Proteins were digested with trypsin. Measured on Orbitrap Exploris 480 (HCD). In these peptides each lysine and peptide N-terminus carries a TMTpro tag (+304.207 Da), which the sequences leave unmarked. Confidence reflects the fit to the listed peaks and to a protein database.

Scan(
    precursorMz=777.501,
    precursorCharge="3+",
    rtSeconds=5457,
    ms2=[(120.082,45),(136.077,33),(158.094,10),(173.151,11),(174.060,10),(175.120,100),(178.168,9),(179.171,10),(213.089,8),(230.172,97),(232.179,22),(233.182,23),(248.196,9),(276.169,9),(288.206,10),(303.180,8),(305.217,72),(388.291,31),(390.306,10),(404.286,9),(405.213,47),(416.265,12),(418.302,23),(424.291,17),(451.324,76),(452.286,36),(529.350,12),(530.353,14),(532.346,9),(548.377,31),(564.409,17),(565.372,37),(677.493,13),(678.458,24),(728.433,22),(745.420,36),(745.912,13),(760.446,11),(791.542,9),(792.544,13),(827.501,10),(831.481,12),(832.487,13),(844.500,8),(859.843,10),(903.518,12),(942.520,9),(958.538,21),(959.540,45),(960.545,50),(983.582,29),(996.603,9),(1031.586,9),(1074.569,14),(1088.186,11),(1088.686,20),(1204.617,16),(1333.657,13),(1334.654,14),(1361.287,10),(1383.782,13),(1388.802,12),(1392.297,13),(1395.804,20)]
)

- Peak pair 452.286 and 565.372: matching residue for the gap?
  The difference is 113.086, which corresponds to leucine or isoleucine (L/I), residue mass 113.084.

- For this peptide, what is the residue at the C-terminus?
  That is lysine (K).

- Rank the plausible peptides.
  FLSQKQDVVLIK, probability 0.99

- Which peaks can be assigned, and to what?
  m/z 451.324: y1
m/z 564.409: y2
m/z 677.493: y3
m/z 452.286: b1
m/z 565.372: b2
m/z 728.433: b7++
m/z 827.501: b9++
m/z 424.291: a1
m/z 120.082: immonium F
m/z 305.217: whole tag

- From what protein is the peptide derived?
  Microtubule-actin cross-linking factor 1, isoforms 6/7 (Macf1, Q69ZZ9), residues 2428 to 2439.

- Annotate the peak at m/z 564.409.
  You are looking at y2 at m/z 564.409, which corresponds to the last 2 residues (IK), charge 1+.

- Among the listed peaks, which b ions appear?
  b1, b2, b7 and b9.

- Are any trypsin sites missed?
  Cleavage did not occur after K5; the total is 1.